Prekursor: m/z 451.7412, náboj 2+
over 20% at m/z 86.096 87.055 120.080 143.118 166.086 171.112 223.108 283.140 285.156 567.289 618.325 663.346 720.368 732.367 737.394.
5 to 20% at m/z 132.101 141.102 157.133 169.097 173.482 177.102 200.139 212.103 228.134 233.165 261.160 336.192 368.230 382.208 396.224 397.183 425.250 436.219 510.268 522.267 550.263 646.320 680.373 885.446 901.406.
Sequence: GINPANIGF (99%)
Mods: none
Elemental formula: C41H63N11O12
Share of listed intensity explained: 90%
Bond coverage: 6 of 8
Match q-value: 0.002
Order taken from the database: G1-I2, A5-N6
Identified fragments: 86.096 [immonium L/I]; 87.055 [immonium N]; 120.080 [immonium F]; 141.102 [PA-CO internal]; 143.118 [a2]; 166.086 [y1]; 169.097 [PA internal]; 171.112 [b2]; 200.139 [IN-CO internal]; 212.103 [NP internal]; 223.108 [y2]; 228.134 [IN internal]; 283.140 [NPA internal]; 285.156 [b3]; 336.192 [y3]; 382.208 [b4]; 396.224 [INPA internal]; 397.183 [NPAN internal]; 436.219 [b5-NH3]; 550.263 [b6-NH3]; 567.289 [b6]; 618.325 [y6]; 663.346 [b7-NH3]; 680.373 [b7]; 720.368 [b8-NH3]; 732.367 [y7]; 737.394 [b8]

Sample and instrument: The material is from Homo sapiens. Peptides analyzed as is, no protease digest. Run on Orbitrap Fusion.